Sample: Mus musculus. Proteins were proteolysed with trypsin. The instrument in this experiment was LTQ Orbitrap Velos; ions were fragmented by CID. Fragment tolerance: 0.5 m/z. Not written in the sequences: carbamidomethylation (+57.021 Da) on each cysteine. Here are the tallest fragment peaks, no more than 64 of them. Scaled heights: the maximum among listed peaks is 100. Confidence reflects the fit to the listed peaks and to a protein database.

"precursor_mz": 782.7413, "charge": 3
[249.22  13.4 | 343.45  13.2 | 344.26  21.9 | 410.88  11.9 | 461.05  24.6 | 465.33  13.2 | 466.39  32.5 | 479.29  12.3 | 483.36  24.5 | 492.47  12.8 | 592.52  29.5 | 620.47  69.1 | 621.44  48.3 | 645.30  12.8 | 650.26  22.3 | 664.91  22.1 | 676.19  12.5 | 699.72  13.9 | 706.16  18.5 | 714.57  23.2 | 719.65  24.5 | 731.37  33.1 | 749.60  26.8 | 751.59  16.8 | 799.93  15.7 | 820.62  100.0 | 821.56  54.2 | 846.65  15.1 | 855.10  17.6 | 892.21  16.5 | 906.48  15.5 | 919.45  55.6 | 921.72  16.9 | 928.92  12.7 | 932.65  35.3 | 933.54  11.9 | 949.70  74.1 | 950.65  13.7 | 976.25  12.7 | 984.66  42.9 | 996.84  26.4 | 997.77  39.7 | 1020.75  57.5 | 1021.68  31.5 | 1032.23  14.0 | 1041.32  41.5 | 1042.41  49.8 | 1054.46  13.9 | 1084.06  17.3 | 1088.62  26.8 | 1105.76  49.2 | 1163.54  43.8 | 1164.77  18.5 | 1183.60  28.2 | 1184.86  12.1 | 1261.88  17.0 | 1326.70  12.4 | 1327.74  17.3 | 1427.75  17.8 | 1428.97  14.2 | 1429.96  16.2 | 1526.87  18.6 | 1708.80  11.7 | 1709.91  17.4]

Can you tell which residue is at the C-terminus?
That is lysine (K).

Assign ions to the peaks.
{"483.36": "y4", "620.47": "y5 +H", "719.65": "y6 +V", "820.62": "y7 +T", "949.70": "y8 +E", "1020.75": "y9 +A", "1183.60": "y10 +Y", "592.52": "y10 2+", "650.26": "y11 2+ +D", "1427.75": "y12 +E", "714.57": "y12 2+", "984.66": "y17 2+", "1041.32": "y18 2+ +I", "492.47": "b4", "749.60": "b6 +EQ", "919.45": "b8 +AV", "1163.54": "b10 +ED", "1326.70": "b11 +Y", "699.72": "b12 2+ +A", "932.65": "b16 2+", "996.84": "b17 2+ +Q", "664.91": "b17 3+", "465.33": "y4-H2O", "466.39": "y4-NH3", "1032.23": "y18-H2O 2+", "249.22": "b2-NH3", "410.88": "b7 2+ or y7 2+", "1526.87": "y13 or b13", "821.56": "y7 isotope", "950.65": "y8 isotope", "1021.68": "y9 isotope"}

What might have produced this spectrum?
HQILEQAVEDYAETVHQLSK[Label:13C(6)15N(2)]
Confidence in the match: 0.99